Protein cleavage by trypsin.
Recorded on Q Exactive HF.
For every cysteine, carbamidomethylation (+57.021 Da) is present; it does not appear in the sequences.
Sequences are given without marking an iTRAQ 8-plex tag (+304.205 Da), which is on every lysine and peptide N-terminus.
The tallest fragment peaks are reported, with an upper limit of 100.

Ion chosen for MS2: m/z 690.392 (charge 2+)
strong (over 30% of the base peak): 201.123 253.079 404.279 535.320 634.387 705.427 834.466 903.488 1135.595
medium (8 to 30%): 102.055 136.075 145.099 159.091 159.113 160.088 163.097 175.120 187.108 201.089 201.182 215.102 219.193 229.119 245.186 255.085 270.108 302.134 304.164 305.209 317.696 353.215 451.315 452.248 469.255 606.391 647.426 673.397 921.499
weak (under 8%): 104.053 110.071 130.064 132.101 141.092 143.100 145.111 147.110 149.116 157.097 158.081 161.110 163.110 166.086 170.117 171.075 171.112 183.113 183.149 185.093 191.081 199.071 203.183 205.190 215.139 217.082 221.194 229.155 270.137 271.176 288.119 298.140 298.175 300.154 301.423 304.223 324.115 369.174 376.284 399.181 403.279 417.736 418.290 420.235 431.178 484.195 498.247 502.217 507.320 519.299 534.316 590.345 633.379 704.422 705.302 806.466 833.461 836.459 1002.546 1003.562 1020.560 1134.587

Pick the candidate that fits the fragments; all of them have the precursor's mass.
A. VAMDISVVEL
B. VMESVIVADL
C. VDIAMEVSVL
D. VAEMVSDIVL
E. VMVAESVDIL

E

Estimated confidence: 99%
Matched peaks: E immonium 102.055, M immonium 104.053, y1 132.101, int SV-CO 159.113, int VA 171.112, int SV 187.108, int ES-H2O 199.071, int DI-CO 201.123, int VD 215.102, int ES 217.082, int DI 229.119, y2 245.186, int AES-H2O 270.108, int AES 288.119, int VAE 300.154, int SVD 302.134, cleaved tag 305.209, a1 376.284, b1 404.279, int ESVD 431.178, a2 507.320, b2 535.320, a3 606.391, b3 634.387, b4 705.427, a5 806.466, b5 834.466, b6-H2O 903.488, b6 921.499, b7 1020.560, b8 1135.595